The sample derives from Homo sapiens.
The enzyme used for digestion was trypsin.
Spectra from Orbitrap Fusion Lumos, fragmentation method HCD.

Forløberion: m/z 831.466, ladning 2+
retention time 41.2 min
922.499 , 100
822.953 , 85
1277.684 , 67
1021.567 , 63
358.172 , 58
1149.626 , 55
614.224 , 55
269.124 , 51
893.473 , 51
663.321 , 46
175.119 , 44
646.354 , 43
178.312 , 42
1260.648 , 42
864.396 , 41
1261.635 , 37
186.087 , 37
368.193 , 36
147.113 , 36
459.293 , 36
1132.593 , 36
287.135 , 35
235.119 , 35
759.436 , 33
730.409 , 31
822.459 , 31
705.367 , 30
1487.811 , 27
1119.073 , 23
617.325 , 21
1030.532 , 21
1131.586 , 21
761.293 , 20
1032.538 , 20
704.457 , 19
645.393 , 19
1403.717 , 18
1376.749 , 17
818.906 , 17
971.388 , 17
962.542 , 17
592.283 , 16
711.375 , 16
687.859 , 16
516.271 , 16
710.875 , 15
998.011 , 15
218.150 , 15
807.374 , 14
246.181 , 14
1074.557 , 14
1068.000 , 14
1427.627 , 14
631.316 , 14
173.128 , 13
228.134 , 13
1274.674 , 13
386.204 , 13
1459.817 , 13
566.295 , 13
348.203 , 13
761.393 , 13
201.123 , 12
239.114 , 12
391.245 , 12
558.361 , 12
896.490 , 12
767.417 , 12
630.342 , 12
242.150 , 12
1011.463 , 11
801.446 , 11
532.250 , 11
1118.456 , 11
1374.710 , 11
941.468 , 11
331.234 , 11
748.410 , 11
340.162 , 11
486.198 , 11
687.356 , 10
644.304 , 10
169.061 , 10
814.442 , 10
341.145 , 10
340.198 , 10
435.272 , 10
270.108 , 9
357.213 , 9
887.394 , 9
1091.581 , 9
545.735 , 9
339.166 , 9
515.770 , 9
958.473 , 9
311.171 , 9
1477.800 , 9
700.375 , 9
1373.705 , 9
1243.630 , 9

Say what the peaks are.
{"y1+": 175.119, "y3+": 435.272, "y10++": 646.354, "y5+": 704.457, "y11++": 710.875, "y11++ isotope": 711.375, "y12++": 767.417, "precursor-H2O++": 822.459, "precursor-NH3++": 822.953, "b8+": 958.473, "y7+": 962.542, "y8-NH3+": 1074.557, "y8+": 1091.581, "y10-NH3+": 1274.674, "y11-NH3+": 1403.717, "a12+": 1459.817, "b12+": 1487.811}

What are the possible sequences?
KIESLEEEIRFLR 0.99